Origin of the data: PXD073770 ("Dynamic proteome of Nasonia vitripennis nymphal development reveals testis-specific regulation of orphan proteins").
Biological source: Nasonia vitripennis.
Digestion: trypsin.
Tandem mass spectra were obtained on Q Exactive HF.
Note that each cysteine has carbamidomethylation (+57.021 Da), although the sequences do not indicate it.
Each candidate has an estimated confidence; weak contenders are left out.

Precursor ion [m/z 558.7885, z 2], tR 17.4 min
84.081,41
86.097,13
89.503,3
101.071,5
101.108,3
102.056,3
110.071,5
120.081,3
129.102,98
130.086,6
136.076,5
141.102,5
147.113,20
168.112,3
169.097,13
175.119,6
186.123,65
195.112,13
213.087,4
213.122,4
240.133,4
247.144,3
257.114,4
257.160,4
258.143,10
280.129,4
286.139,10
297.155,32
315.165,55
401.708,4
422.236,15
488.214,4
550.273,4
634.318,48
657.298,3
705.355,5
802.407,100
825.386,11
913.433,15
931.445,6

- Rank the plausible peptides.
  GKEPAPDFQK
Match probability: 0.99

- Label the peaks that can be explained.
  y1 = 147.113, y3 = 422.236, y5 = 634.318, y6 = 705.355, y7 = 802.407, y7 2+ = 401.708, y8 = 931.445, b2 = 186.123, b3 = 315.165, y1-H2O = 129.102, y1-NH3 = 130.086, y2-H2O = 257.160, y2-NH3 = 258.143, y8-H2O = 913.433, b2-H2O = 168.112, b2-NH3 = 169.097, b3-H2O = 297.155, p-NH3 2+ = 550.273, PD internal = 213.087, PDFQ internal = 488.214, Imm-K-NH3 = 84.081, Imm-Q = 101.071, Imm-K = 101.108, Imm-E = 102.056, Imm-F = 120.081

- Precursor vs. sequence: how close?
  Calc. m/z 558.7878, error +1.2 ppm.

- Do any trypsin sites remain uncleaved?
  1, after K2.

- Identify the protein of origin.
  Importin subunit alpha (100115840, A0A7M7G5U8), residues 233 to 242.